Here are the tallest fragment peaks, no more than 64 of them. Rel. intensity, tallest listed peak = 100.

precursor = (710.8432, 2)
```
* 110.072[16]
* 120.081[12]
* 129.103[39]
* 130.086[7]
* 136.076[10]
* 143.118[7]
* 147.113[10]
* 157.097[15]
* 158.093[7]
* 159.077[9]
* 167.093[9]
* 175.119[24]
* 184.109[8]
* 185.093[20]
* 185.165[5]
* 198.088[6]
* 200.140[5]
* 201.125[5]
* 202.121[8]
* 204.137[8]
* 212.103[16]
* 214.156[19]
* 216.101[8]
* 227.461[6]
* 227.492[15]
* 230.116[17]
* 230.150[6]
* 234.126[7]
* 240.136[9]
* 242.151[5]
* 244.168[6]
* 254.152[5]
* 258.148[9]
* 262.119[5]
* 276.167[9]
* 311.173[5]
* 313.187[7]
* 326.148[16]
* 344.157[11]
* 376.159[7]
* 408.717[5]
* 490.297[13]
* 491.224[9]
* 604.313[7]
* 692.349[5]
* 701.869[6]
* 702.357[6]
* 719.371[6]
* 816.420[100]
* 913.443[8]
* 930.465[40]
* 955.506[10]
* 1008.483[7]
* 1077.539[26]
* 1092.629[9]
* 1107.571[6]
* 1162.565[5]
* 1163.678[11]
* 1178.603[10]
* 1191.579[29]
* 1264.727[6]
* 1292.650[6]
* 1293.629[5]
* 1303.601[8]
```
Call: [+57.0215]-ATNFNPNDTLTR - 70%
Precursor neutral mass: 1419.672 Da
Peak labels:
```
* 110.072[16] (?)
* 120.081[12] (immonium F)
* 129.103[39] (?)
* 130.086[7] (?)
* 136.076[10] (?)
* 143.118[7] (?)
* 147.113[10] (?)
* 157.097[15] (?)
* 158.093[7] (y1-17)
* 159.077[9] (?)
* 167.093[9] (?)
* 175.119[24] (y1)
* 184.109[8] (?)
* 185.093[20] (?)
* 185.165[5] (?)
* 198.088[6] (?)
* 200.140[5] (?)
* 201.125[5] (?)
* 202.121[8] (a2)
* 204.137[8] (?)
* 212.103[16] (b2-18)
* 214.156[19] (?)
* 216.101[8] (?)
* 227.461[6] (?)
* 227.492[15] (?)
* 230.116[17] (b2)
* 230.150[6] (?)
* 234.126[7] (NF-28 internal)
* 240.136[9] (?)
* 242.151[5] (?)
* 244.168[6] (?)
* 254.152[5] (?)
* 258.148[9] (?)
* 262.119[5] (NF internal)
* 276.167[9] (y2)
* 311.173[5] (?)
* 313.187[7] (?)
* 326.148[16] (b3-18)
* 344.157[11] (b3)
* 376.159[7] (?)
* 408.717[5] (y7^2)
* 490.297[13] (y4)
* 491.224[9] (b4)
* 604.313[7] (?)
* 692.349[5] (?)
* 701.869[6] (?)
* 702.357[6] (?)
* 719.371[6] (y6)
* 816.420[100] (y7)
* 913.443[8] (y8-17)
* 930.465[40] (y8)
* 955.506[10] (?)
* 1008.483[7] (?)
* 1077.539[26] (y9)
* 1092.629[9] (?)
* 1107.571[6] (?)
* 1162.565[5] (?)
* 1163.678[11] (?)
* 1178.603[10] (?)
* 1191.579[29] (y10)
* 1264.727[6] (?)
* 1292.650[6] (?)
* 1293.629[5] (?)
* 1303.601[8] (?)
```

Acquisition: Digest: trypsin. Mass spectrometer: Q Exactive HF. Fragmentation method: HCD.